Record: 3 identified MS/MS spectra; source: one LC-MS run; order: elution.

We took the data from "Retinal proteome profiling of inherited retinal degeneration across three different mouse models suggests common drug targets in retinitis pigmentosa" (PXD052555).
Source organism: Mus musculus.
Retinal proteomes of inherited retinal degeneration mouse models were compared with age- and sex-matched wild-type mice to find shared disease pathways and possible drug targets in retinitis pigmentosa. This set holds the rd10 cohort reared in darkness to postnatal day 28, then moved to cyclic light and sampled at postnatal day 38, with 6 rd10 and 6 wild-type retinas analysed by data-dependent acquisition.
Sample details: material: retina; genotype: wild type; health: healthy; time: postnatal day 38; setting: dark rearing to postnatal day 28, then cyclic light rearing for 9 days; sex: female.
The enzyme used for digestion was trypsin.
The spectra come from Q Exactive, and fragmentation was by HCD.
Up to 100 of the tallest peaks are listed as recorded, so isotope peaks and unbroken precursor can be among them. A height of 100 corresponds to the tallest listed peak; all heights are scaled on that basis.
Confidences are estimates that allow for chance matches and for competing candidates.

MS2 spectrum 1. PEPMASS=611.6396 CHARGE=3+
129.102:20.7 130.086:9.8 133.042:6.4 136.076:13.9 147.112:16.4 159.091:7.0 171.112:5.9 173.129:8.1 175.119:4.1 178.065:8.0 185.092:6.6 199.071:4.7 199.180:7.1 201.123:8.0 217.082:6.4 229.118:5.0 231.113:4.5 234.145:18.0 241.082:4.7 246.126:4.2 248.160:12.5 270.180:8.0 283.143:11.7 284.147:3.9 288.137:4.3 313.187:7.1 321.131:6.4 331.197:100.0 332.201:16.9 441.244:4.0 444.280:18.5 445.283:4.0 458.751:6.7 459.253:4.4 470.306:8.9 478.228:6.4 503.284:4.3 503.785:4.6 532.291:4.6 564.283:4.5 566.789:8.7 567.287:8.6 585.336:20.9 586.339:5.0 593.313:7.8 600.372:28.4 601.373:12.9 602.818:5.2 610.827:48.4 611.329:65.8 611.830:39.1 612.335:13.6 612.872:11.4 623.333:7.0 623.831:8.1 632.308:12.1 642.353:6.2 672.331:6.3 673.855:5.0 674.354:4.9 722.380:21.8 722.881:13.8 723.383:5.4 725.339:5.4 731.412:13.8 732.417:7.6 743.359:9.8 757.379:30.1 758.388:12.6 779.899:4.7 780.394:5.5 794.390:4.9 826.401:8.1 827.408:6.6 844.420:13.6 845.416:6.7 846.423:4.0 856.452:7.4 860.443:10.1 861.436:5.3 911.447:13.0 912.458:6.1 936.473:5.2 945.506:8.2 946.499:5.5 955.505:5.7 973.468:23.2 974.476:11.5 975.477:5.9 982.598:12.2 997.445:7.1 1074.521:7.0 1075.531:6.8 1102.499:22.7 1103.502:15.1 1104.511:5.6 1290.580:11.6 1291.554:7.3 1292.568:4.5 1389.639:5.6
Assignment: RVTLDGDSEEMGVIPSK
Confidence: 0.99
Lower-ranked matches: -
Peak identities:
y1-H2O 129.102
y1-NH3 130.086
y1 147.112
internal-VT-CO 173.129
internal-PS 185.092
internal-SE-H2O 199.071
internal-VT 201.123
internal-SE 217.082
internal-LD 229.118
y2 234.145
internal-GVI 270.180
internal-MGV 288.137
y3-H2O 313.187
y3 331.197
y3 iso1 332.201
y4 444.280
y4 iso1 445.283
b4 470.306
b9-H2O++ 478.228
b5 585.336
b5 iso1 586.339
y6 600.372
y6 iso1 601.373
b6 642.353
y7 731.412
y7 iso1 732.417
b14-NH3++ 743.359
b7 757.379
b7 iso1 758.388
b8-H2O 826.401
b8-H2O iso1 827.408
b8 844.420
b8 iso1 845.416
b8 iso2 846.423
y8 860.443
b9 973.468
b9 iso1 974.476
b9 iso2 975.477
b10 1102.499
b10 iso1 1103.502
b10 iso2 1104.511
b12 1290.580
b13 1389.639

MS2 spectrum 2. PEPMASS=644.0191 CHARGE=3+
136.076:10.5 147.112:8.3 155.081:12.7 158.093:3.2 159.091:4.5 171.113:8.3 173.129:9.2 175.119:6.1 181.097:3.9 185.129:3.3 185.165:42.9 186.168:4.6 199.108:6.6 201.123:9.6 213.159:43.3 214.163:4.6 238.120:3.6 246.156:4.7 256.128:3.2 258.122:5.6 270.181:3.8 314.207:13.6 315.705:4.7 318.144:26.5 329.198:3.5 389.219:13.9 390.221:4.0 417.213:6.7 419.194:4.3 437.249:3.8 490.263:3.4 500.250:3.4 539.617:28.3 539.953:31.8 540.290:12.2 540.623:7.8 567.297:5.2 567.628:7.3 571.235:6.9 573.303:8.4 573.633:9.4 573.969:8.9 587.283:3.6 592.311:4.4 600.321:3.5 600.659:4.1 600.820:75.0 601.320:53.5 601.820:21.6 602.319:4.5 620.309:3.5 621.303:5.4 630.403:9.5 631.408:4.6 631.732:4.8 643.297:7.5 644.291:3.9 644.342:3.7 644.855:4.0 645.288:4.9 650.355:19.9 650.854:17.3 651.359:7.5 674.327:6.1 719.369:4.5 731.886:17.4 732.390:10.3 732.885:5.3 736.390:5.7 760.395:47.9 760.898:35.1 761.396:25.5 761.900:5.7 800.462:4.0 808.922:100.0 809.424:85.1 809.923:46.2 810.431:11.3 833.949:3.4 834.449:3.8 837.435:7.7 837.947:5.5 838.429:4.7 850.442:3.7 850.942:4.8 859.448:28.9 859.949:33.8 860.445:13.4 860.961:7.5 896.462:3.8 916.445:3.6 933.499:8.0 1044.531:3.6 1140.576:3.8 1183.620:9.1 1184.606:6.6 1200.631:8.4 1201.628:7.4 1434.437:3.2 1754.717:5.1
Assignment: LVTPGYVPTEQDVLRSR
Confidence: 0.99
Lower-ranked matches: -
Peak identities:
Imm-Y 136.076
internal-PG 155.081
y1-NH3 158.093
internal-TP-CO 171.113
internal-VT-CO 173.129
y1 175.119
internal-TP-H2O 181.097
a2 185.165
a2 iso1 186.168
internal-TP 199.108
internal-VT 201.123
b2 213.159
b2 iso1 214.163
internal-TPG-H2O 238.120
internal-TPG 256.128
b3 314.207
y5++ 315.705
internal-PGY 318.144
internal-PGYV 417.213
internal-TPGY 419.194
y7++ 437.249
y14+++ 539.617
y14+++ iso1 539.953
y14+++ iso2 540.290
y14+++ iso3 540.623
internal-PTEQD 571.235
y15+++ 573.303
y15+++ iso1 573.633
y15+++ iso2 573.969
y10-NH3++ 592.311
y10++ 600.820
y10++ iso1 601.320
y10++ iso2 601.820
y10++ iso3 602.319
y5 630.403
y5 iso1 631.408
y11++ 650.355
y11++ iso1 650.854
y11++ iso2 651.359
y12++ 731.886
y12++ iso1 732.390
y12++ iso2 732.885
y13++ 760.395
y13++ iso1 760.898
y13++ iso2 761.396
y13++ iso3 761.900
y14++ 808.922
y14++ iso1 809.424
y14++ iso2 809.923
y14++ iso3 810.431
y15-H2O++ 850.442
y15-H2O++ iso1 850.942
y15++ 859.448
y15++ iso1 859.949
y15++ iso2 860.445
y10 1200.631
y10 iso1 1201.628

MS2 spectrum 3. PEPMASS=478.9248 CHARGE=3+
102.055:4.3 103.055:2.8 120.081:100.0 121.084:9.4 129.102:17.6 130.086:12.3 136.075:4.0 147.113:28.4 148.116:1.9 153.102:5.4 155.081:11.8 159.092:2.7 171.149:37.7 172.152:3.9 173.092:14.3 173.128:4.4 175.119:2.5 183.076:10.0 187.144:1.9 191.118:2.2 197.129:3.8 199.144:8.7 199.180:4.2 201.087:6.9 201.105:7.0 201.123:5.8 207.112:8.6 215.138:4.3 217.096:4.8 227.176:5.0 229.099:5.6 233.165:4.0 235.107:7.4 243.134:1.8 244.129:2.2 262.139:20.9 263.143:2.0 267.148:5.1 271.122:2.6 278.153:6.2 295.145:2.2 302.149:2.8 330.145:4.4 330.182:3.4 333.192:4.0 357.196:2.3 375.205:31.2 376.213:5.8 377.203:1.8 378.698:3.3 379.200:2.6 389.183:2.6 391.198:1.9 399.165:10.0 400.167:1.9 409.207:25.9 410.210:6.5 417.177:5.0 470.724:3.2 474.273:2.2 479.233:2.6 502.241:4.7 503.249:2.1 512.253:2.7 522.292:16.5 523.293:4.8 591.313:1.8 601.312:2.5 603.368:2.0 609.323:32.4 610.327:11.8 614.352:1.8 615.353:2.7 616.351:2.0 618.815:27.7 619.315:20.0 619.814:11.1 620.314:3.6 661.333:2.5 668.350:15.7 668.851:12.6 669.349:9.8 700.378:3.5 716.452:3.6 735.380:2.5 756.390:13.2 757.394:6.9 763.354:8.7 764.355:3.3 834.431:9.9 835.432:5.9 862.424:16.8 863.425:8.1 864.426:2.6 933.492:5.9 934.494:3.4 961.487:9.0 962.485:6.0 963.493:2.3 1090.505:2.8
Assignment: VVMRVDFNVPMK
Confidence: 0.99
Lower-ranked matches: -
Peak identities:
Imm-F 120.081
Imm-F iso1 121.084
y1-H2O 129.102
y1-NH3 130.086
y1 147.113
y1 iso1 148.116
a2 171.149
a2 iso1 172.152
internal-VP 197.129
b2 199.144
internal-PM-CO 201.105
internal-PM 229.099
y2 278.153
b3 330.182
y3-H2O 357.196
y3 375.205
y4 474.273
internal-MRVD 502.241
y10++ 618.815
y10++ iso1 619.315
y10++ iso2 619.814
y10++ iso3 620.314
y11++ 668.350
y11++ iso1 668.851
y11++ iso2 669.349
b6 700.378
y6 735.380
a8 933.492
a8 iso1 934.494
b8 961.487
b8 iso1 962.485
b8 iso2 963.493
Likely also present: EAFSLFDK (2+), giving b2 201.087, y2 262.139, y3 409.207, y4 522.292, y5 609.323, y6 756.390